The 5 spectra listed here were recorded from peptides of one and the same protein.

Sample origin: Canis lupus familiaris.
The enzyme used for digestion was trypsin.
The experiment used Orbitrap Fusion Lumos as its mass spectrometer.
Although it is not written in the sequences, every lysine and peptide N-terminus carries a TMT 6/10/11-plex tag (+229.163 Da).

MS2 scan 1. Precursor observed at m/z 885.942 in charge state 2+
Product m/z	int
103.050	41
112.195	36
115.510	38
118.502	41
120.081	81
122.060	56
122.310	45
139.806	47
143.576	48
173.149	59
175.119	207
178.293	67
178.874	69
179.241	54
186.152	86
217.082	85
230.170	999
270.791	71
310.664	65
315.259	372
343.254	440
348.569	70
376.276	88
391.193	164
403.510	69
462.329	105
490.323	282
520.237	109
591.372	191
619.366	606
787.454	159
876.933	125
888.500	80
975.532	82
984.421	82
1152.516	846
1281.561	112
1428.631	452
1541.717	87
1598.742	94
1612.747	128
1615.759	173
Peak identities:
175.119 → y1 +R
391.193 → y3 +SE
520.237 → y4 +E
984.421 → y8
1152.516 → y10 +PA
1281.561 → y11 +E
1428.631 → y12 +F
343.254 → b1 +I
490.323 → b2 +F
619.366 → b3 +E
787.454 → b5 +PA
888.500 → b6 +T
975.532 → b7 +S
315.259 → a1
462.329 → a2
591.372 → a3
876.933 → precursor-H2O++
217.082 → internal ES
120.081 → imm. F
230.170 → intact tag
Possible identities: {"IFEPATSFEESER": "very strong, 99%"}

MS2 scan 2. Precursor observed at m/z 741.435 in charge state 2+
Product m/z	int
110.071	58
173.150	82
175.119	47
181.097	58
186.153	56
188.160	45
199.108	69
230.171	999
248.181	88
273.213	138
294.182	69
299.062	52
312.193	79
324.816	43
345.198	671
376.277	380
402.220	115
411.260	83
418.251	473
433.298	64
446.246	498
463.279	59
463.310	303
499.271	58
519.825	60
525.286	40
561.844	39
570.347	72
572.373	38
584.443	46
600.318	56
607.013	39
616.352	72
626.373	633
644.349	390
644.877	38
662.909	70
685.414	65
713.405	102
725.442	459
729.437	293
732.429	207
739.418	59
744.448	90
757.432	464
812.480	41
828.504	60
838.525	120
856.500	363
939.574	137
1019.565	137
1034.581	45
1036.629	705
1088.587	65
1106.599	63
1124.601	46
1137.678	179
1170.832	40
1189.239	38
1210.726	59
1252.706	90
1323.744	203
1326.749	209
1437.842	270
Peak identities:
376.277 → y1 +K
463.310 → y2 +S
626.373 → y3 +Y
725.442 → y4 +V
838.525 → y5 +I
939.574 → y6 +T
1036.629 → y7 +P
1137.678 → y8 +T
345.198 → b1 +D
446.246 → b2 +T
644.349 → b4 +PT
757.432 → b5 +I
856.500 → b6 +V
1019.565 → b7 +Y
1106.599 → b8 +S
525.286 → b3-H2O
739.418 → b5-H2O
1088.587 → b8-H2O
418.251 → a2
616.352 → a4
729.437 → a5
828.504 → a6
732.429 → precursor-H2O++
181.097 → internal TP-H2O
199.108 → internal TP
294.182 → internal PTI-H2O
312.193 → internal PTI
411.260 → internal PTIV
230.171 → intact tag
Possible identities: {"DTPTIVYSK": "very strong, 99%"}

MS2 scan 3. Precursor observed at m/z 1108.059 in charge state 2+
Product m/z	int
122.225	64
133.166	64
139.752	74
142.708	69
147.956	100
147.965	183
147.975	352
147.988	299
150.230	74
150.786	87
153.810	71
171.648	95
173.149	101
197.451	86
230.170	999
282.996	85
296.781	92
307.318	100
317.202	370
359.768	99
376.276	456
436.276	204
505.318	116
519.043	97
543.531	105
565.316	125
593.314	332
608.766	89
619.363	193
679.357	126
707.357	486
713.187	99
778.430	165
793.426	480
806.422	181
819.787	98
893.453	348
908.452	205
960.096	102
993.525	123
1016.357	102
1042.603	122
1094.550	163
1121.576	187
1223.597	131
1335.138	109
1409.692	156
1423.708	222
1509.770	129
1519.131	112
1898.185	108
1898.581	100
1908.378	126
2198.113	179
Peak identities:
376.276 → y1 +K
505.318 → y2 +E
619.363 → y3 +N
793.426 → y5 +SS
908.452 → y6 +D
1094.550 → y8 +SV
1223.597 → y9 +E
1409.692 → y11 +SV
317.202 → b1 +S
593.314 → b3 +FE
707.357 → b4 +N
806.422 → b5 +V
893.453 → b6 +S
1121.576 → b8 +VE
436.276 → a2
565.316 → a3
679.357 → a4
778.430 → a5
230.170 → intact tag
Possible identities: {"SFENVSVESVDSSNEK": "very strong, 99%"}

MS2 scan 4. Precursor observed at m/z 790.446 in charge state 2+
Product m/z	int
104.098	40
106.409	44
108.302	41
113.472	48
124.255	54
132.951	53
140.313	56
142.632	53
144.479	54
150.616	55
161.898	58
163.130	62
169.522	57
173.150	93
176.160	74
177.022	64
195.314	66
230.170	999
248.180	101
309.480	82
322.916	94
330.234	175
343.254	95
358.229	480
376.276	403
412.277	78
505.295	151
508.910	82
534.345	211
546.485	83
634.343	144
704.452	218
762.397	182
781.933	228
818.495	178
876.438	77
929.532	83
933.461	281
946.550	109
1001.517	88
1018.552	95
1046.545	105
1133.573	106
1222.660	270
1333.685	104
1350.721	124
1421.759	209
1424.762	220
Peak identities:
376.276 → y1 +K
534.345 → y3 +SA
704.452 → y5 +GL
818.495 → y6 +N
946.550 → y7 +Q
1222.660 → y9 +FE
358.229 → b1 +Q
505.295 → b2 +F
634.343 → b3 +E
762.397 → b4 +Q
876.438 → b5 +N
933.461 → b6 +G
1046.545 → b7 +L
1133.573 → b8 +S
929.532 → y7-NH3
330.234 → a1
1018.552 → a7
781.933 → precursor-NH3++
230.170 → intact tag
Possible identities: {"QFEQNGLSAK": "very strong, 99%"}

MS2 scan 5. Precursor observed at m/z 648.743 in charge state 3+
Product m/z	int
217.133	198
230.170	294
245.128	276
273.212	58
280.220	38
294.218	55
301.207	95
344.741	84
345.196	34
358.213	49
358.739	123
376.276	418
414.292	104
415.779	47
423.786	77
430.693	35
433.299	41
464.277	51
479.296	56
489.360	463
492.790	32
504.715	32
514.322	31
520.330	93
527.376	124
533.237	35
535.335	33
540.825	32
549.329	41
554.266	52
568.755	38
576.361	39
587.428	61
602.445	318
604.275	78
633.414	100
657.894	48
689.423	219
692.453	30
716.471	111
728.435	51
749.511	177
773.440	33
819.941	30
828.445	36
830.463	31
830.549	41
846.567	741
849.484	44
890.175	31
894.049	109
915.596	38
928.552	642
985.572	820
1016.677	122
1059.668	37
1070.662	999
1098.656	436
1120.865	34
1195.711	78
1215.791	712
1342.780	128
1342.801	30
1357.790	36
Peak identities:
376.276 → y1 +K
489.360 → y2 +L
602.445 → y3 +I
749.511 → y4 +F
846.567 → y5 +P
423.786 → y5++
1016.677 → y7 +GI
1357.790 → y10 +EPD
587.428 → b1 +K
294.218 → b1++
716.471 → b2 +E
358.739 → b2++
928.552 → b4 +PD
985.572 → b5 +G
1098.656 → b6 +I
1195.711 → b7 +P
1342.780 → b8 +F
728.435 → b9++ +I
540.825 → b6-H2O++
1070.662 → a6
217.133 → internal PF-CO
245.128 → internal PF
358.213 → internal IPF
230.170 → intact tag
Possible identities: {"KEPDGIPFILK": "very strong, 99%"}

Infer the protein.
Rho GTPase-activating protein 29 (ARHGAP29, A0A8I3RYP8).

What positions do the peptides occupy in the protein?
SFENVSVESVDSSNEK (193-208), KEPDGIPFILK (702-712), IFEPATSFEESER (971-983), DTPTIVYSK (1091-1099), QFEQNGLSAK (1115-1124).

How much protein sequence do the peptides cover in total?
They account for 59 of the protein's 1292 residues (5%).